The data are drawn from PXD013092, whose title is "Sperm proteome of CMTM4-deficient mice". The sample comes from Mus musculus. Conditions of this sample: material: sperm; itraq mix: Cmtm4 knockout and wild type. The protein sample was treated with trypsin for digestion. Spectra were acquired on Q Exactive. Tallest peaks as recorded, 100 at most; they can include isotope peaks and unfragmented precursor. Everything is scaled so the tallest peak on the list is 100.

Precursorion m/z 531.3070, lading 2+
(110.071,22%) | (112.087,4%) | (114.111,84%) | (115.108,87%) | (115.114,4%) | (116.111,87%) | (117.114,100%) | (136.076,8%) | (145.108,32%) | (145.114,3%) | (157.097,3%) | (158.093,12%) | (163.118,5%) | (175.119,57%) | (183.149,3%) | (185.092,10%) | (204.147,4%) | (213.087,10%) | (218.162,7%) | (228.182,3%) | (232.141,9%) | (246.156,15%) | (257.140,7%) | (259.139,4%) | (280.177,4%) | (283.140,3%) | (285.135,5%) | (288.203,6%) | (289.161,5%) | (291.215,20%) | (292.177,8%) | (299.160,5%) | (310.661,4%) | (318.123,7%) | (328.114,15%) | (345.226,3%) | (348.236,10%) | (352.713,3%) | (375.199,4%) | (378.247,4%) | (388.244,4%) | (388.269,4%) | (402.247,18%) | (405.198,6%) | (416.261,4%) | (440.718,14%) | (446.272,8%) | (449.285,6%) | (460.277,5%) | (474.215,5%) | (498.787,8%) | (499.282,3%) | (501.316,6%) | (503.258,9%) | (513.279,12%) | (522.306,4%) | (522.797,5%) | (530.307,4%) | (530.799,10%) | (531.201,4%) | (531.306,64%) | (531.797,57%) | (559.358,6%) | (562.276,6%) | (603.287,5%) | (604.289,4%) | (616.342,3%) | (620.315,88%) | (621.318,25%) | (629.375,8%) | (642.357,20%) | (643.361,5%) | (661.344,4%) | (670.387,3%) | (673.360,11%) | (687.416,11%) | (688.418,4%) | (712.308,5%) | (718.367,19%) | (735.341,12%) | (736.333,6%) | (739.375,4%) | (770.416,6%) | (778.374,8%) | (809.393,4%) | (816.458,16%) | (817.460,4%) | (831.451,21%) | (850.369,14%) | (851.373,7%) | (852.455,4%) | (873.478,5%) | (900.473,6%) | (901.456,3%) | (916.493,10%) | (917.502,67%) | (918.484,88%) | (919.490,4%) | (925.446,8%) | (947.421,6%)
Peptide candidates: {"(+144.10)-TEQLGLTR": "99%"}
Mods: an iTRAQ 4-plex tag on the N-terminus
Calculated monoisotopic mass: 1060.5999 Da
Error: -0.4 ppm
Matched intensity: 44%
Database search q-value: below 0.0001
Protein match: Ribosome biogenesis protein WDR12 (Wdr12, Q9JJA4)
Protein's organism: Mus musculus
Measured neutral mass: 1060.599 Da
Marked peaks: 112.087: immonium R-NH3, 114.111: reporter, 115.108: reporter, 115.114: reporter, 116.111: reporter, 117.114: reporter, 145.108: whole tag, 158.093: y1-NH3, 175.119: y1, 218.162: a1, 246.156: b1, 259.139: y2-NH3, 375.199: b2, 446.272: y4, 503.258: b3, 522.306: p-H2O 2+, 522.797: p-NH3 2+, 531.306: p 2+, 559.358: y5, 616.342: b4, 670.387: y6-NH3, 673.360: b5, 687.416: y6, 688.418: y6 M+1, 816.458: y7, 817.460: y7 M+1